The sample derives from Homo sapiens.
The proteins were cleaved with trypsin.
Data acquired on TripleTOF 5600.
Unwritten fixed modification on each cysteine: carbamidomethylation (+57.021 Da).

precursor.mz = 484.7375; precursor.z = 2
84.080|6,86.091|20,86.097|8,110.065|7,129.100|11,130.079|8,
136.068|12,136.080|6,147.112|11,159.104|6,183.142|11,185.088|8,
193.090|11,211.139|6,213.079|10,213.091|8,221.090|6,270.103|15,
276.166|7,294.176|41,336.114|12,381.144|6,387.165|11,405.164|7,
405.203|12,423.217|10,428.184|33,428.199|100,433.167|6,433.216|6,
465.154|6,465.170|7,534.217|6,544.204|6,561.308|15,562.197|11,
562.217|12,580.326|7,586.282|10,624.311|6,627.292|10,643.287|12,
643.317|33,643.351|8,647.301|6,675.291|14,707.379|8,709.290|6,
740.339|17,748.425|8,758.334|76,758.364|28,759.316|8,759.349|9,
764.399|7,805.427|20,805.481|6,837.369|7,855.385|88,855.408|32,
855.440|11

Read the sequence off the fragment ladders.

The neutral mass calculated from the precursor m/z 484.7375 and charge 2+ is 967.460 Da.

In the y series, reading runs from the C-terminus and begins at water plus a proton (19.018):
y1 147.112: +128.094 = K
y2 294.176: +147.064 = F
y3 423.217: +129.041 = E
y4 586.282: +163.065 = Y
y5 643.317: +57.035 = G
y6 758.334: +115.017 = D
y7 855.385: +97.051 = P
From the last y ion up to MH+: 113.08 = L/I

Match: LPDGYEFK, calculated mass 967.465 Da. Telling L from I takes more than these masses.

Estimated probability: 99%
Fragment assignments:
imm(K-NH3)	84.080
imm(L/I)	86.097
y1-H2O	129.100
y1	147.112
internal GY	221.090
y2	294.176
y3	423.217
y7²⁺	428.199
internal PDGY	433.167
y4	586.282
y5	643.317
a6	647.301
b6	675.291
y6-H2O	740.339
y6	758.334
y7-H2O	837.369
y7	855.385